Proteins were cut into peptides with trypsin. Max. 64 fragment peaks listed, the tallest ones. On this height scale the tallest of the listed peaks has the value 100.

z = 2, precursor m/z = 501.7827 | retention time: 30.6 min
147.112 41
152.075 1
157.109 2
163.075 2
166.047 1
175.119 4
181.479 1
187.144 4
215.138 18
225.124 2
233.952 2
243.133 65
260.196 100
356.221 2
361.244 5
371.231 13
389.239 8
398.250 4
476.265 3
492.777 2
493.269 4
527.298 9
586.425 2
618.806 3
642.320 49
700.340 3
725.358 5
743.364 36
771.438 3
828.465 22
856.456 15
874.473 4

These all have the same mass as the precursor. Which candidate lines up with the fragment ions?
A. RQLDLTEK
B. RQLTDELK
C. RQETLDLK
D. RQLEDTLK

It's D: RQLEDTLK.

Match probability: 99%
Matched peaks: 147.112 y1 | 187.144 int(TL-28) | 215.138 int(TL) | 225.124 int(LE-18) | 243.133 int(LE) | 260.196 y2 | 361.244 y3 | 398.250 b3 | 476.265 y4 | 492.777 precursor-18^2+ | 493.269 precursor-17^2+ | 527.298 b4 | 642.320 b5 | 725.358 b6-18 | 743.364 b6 | 856.456 b7